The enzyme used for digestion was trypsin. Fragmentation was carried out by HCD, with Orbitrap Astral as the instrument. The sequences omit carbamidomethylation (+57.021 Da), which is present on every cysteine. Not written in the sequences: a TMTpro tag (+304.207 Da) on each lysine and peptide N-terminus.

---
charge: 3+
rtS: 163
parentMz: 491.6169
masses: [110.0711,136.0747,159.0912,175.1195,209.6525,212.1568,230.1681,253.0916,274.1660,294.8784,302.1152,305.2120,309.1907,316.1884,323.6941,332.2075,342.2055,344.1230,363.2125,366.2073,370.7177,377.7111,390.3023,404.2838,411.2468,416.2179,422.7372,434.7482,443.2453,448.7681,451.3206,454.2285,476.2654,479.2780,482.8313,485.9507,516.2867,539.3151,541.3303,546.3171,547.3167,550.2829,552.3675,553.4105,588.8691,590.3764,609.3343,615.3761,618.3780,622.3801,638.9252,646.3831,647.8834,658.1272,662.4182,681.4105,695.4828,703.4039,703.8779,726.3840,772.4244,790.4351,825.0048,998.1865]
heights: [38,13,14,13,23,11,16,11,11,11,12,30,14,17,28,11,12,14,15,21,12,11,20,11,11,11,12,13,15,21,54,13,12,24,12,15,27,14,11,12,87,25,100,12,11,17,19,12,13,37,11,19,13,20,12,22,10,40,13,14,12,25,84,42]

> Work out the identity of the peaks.
305.21: whole tag
342.21: y3²⁺
451.32: y1
547.32: b4
552.37: y2
646.38: b5
703.40: b6
772.42: b7-H2O
790.44: b7

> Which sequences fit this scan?
GGAGVGSMTK, secure, 99%

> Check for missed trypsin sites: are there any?
No missed cleavages.

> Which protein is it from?
Small ribosomal subunit protein eS19 (RPS19, P39019), residues 68 to 77.

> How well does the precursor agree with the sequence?
The mass error is -1.7 ppm, as the calculated m/z is 491.6177.

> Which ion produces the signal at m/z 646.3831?
At m/z 646.3831 the ion is b5, which denotes the first 5 residues (GGAGV), charge 1+.